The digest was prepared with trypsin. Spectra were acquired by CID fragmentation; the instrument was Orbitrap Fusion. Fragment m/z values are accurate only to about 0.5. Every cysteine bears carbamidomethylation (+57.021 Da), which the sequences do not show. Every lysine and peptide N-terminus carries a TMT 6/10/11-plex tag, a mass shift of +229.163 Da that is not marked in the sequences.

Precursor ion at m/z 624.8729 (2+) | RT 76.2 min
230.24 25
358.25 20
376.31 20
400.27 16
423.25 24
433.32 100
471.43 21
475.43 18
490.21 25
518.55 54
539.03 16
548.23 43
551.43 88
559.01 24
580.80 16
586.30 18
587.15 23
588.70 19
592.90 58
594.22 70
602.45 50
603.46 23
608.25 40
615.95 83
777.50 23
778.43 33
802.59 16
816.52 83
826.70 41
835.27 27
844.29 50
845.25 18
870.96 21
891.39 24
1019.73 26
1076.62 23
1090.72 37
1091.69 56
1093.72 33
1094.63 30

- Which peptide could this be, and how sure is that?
  * QIMVDGK (0.99)

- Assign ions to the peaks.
  433.32: y2 | 816.52: b5 | 615.95: precursor-H2O++ | 602.45: b3 | 548.23: y3 | 778.43: y5 | 891.39: y6 | 603.46: b3 M+1 | 471.43: b2 | 376.31: y1 | 358.25: b1